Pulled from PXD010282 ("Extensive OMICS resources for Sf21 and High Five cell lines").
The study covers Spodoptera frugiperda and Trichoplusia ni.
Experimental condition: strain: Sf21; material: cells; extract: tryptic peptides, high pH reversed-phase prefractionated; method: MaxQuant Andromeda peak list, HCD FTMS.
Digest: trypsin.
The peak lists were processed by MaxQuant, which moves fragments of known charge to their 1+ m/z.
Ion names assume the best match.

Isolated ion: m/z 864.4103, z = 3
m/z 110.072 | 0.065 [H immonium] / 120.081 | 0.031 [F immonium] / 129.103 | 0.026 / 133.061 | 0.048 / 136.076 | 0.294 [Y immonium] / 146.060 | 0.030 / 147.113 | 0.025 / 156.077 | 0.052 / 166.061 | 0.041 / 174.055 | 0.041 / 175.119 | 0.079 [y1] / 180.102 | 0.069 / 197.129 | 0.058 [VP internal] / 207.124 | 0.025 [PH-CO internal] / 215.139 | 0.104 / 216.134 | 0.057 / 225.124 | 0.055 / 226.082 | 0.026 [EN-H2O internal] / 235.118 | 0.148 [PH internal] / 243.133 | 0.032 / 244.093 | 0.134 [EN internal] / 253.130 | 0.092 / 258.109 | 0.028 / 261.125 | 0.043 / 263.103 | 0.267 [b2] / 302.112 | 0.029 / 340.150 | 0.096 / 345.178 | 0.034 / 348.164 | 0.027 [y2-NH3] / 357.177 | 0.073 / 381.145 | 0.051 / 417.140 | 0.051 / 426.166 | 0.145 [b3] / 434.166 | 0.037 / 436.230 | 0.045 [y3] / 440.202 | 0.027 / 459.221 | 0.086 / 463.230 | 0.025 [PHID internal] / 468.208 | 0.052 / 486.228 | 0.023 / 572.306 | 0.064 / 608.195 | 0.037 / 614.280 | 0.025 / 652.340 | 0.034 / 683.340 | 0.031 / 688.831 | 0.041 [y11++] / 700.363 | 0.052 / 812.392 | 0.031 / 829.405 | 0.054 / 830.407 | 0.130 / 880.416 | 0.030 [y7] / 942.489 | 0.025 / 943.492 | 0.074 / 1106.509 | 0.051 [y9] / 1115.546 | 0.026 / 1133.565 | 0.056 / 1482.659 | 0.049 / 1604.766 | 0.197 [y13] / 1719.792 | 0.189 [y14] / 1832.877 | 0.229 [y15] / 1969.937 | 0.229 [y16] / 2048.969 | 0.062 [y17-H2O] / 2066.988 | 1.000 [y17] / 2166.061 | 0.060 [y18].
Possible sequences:
- DFYVPHIDVENRPESEVEAW(kyn)R, 90%
Modifications: oxidation to kynurenine on W20
Molecular formula: C115H167N31O38
Intensity explained: 63%
Backbone bonds with an ion: 12 of 20
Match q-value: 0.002
From protein: RNA helicase (LOC118273073, A0A9R0D9X5)
Residues: 71-91
Protein's organism: Spodoptera frugiperda